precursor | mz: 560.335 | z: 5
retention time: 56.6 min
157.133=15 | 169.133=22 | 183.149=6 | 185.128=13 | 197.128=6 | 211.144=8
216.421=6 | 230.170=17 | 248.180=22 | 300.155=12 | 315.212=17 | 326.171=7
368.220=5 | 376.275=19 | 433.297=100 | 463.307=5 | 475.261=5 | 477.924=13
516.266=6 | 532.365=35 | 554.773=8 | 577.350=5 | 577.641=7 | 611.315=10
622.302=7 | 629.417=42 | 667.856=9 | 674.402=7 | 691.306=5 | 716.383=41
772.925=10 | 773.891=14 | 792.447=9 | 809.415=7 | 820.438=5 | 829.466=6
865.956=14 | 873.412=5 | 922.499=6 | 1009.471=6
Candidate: LADPLIVHRPAHASHDILVIPVGK[TMT6plex]
Assignment confidence: highly likely, 90%
PTMs: a TMT 6/10/11-plex tag on K24; Chemical formula: C126[13C]4H214N35[15N]O32; Calculated monoisotopic mass: 2796.6329 Da; Share of listed intensity explained: 62%; Bonds covered: 8 of 23; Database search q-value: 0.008
Identified fragments: 157.13 = a_2, 169.13 = internal PV-CO, 183.15 = internal PL-CO, 185.13 = b_2, 197.13 = internal PV, 211.14 = internal PL, 230.17 = tag ion, 300.16 = b_3, 315.21 = y_4++, 326.17 = internal DPL, 376.28 = y_1, 433.30 = y_2, 532.37 = y_3, 577.64 = b_16+++, 629.42 = y_4, 865.96 = b_16++, 922.50 = b_17++

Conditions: Sample source (organism): Haliotis discus hannai. Experimental condition: run type: fraction series; material: cerebral ganglion; time of day: 00:00 (group D) and 12:00 (group L) mixed in TMT set. The proteins were cleaved with trypsin. The peptide ions were fragmented by HCD; the mass spectrometer was LTQ FT.